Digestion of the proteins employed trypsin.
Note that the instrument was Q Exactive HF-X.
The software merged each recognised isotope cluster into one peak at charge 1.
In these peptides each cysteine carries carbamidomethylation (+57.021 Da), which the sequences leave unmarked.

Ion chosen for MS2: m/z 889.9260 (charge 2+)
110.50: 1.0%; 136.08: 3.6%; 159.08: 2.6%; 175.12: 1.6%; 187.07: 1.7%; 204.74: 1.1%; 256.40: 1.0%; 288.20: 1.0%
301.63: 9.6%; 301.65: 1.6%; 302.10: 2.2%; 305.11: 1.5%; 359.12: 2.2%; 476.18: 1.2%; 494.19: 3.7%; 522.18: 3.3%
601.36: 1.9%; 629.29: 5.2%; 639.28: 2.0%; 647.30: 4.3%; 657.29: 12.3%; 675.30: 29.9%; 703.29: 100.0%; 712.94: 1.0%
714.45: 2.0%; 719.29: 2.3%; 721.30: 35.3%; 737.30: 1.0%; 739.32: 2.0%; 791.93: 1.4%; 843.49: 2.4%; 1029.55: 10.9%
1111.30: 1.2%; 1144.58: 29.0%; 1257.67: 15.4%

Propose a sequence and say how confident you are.
1. N(deam)ADGYIDGEELAEILR [98%]

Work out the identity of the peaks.
Imm-Y 136.08
a2 159.08
y1 175.12
b2 187.07
y2 288.20
b3 302.10
b4 359.12
a5 494.19
b5 522.18
y5 601.36
y6 714.45
y7 843.49
y9 1029.55
y10 1144.58
y11 1257.67

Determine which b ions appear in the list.
b2, b3, b4 and b5.